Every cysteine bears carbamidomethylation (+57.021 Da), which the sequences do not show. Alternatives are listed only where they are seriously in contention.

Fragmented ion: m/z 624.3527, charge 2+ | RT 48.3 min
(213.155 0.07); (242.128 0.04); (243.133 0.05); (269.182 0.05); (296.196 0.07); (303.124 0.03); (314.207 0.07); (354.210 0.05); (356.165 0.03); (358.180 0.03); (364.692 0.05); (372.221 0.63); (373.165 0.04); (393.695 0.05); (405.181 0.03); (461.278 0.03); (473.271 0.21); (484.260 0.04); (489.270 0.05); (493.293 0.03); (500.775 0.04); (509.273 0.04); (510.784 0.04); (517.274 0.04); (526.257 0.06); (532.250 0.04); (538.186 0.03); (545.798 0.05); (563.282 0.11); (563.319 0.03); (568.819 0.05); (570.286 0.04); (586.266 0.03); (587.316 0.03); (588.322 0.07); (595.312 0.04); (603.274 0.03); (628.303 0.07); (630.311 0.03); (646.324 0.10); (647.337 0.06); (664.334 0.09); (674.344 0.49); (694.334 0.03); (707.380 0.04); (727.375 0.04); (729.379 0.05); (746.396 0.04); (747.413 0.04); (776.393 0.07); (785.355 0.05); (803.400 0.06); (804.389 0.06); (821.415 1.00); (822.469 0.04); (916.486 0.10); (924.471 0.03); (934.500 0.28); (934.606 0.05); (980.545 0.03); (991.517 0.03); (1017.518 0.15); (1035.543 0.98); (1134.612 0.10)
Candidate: IVTLFSNTPQK
Confidence: tentative
Could also be: LVTLFSNTPQK - tentative
Precursor neutral mass: 1246.691 Da
Explained peaks, taking the likeliest candidate: 296.20 -> b3-H2O | 314.21 -> b3 | 354.21 -> y3-H2O | 372.22 -> y3 | 461.28 -> int VTLF | 473.27 -> y4 | 509.27 -> y9-H2O++ | 570.29 -> y5-NH3 | 587.32 -> y5 | 674.34 -> y6 | 803.40 -> y7-H2O | 804.39 -> y7-NH3 | 821.42 -> y7 | 916.49 -> y8-H2O | 934.50 -> y8 | 1035.54 -> y9 | 1134.61 -> y10

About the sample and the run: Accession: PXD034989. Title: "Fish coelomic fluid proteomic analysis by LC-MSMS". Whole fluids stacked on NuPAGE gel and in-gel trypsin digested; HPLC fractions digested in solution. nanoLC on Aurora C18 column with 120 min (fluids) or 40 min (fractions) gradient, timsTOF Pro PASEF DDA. Enzyme: trypsin. These spectra were measured on timsTOF Pro.